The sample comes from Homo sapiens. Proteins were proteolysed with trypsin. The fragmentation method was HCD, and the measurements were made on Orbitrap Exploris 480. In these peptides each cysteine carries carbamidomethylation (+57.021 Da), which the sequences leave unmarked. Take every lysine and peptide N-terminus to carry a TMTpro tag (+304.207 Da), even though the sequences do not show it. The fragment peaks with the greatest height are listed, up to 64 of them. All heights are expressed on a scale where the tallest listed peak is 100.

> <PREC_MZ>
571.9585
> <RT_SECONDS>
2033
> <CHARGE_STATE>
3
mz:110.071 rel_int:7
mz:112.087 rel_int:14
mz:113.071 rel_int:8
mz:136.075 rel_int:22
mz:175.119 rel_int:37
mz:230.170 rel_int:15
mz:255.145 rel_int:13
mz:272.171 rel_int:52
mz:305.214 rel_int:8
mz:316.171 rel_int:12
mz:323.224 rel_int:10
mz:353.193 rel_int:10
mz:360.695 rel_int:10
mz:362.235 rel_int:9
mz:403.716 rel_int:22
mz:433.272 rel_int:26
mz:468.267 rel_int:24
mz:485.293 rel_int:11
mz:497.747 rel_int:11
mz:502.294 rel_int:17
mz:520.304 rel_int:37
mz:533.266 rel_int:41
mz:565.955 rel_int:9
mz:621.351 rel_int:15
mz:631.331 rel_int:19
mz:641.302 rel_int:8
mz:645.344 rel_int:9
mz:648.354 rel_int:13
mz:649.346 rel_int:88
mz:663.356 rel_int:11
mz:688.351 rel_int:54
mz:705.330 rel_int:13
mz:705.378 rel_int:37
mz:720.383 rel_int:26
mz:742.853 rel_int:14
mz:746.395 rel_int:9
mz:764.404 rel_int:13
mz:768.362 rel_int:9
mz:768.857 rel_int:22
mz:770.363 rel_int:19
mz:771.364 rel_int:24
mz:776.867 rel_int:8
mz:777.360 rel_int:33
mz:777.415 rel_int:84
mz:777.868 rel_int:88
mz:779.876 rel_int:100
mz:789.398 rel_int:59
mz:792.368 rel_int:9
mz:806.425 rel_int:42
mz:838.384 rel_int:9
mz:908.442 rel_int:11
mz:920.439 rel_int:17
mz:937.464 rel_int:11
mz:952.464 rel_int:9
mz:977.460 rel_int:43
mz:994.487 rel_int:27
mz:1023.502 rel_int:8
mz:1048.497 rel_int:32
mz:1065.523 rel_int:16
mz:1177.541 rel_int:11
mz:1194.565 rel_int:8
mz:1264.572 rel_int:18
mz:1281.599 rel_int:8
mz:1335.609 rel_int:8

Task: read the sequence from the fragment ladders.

Precursor m/z 571.9585 at 3+ works out to 1712.854 Da neutral mass.

For the y series, read from the C-terminus and start from water plus a proton (19.018):
y1 175.119: +156.101 = R
y2 272.171: +97.052 = P
y4 485.293: +213.122 = a gap, perhaps G + R, or N + V
y5 648.354: +163.061 = Y
y6 705.378: +57.024 = G
y7 806.425: +101.047 = T
y8 937.464: +131.039 = M
y9 994.487: +57.023 = G
y10 1065.523: +71.036 = A
y11 1194.565: +129.042 = possibly E
y12 1281.599: +87.034 = S
From the end of the y ladder to the whole peptide (MH+): 432.26 = a gap, perhaps Q, or A + G, after taking off the terminal +304.21

b ions, from the N-terminus, starting at a proton (1.007):
b1 362.235: +361.228 = G with the terminal +304.21
b2 433.272: +71.037 = A
b3 520.304: +87.032 = S
b4 649.346: +129.042 = possibly E
b5 720.383: +71.037 = A
b7 908.442: +188.059 = a gap, perhaps G + M

Result: GAS<129.042>AGMTGY<213.122>PR, incomplete where a mass is shown.

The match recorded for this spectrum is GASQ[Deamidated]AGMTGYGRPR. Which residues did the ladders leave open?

Gap 129.042 -> Q[Deamidated] (129.043)
Gap 213.122 -> GR (213.123)
Whole peptide: calculated 1712.859 Da, measured 1712.854.

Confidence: near certain, 99%
Identified fragments: 649.346 is b4, 789.398 is y7-NH3, 688.351 is y6-NH3, 272.171 is y2, 977.460 is y9-NH3, 806.425 is y7, 533.266 is y10++, 175.119 is y1, 520.304 is b3, 705.378 is y6, 1048.497 is b9-H2O, 994.487 is y9, 720.383 is b5, 433.272 is b2, 468.267 is y4-NH3, 403.716 is y7++, 136.075 is immonium Y, 631.331 is b4-H2O, 1264.572 is y12-NH3, 920.439 is y8-NH3, 502.294 is b3-H2O, 1065.523 is y10, 621.351 is a4, 112.087 is immonium R-NH3, 648.354 is y5, 255.145 is y2-NH3, 316.171 is y5-NH3++, 1177.541 is y11-NH3, 908.442 is b7, 497.747 is y9++, 485.293 is y4, 937.464 is y8, 353.193 is y6++, 565.955 is prec-H2O+++, 362.235 is b1, 1335.609 is y13-NH3, 305.214 is tag ion, 641.302 is y12++, 1281.599 is y12, 1194.565 is y11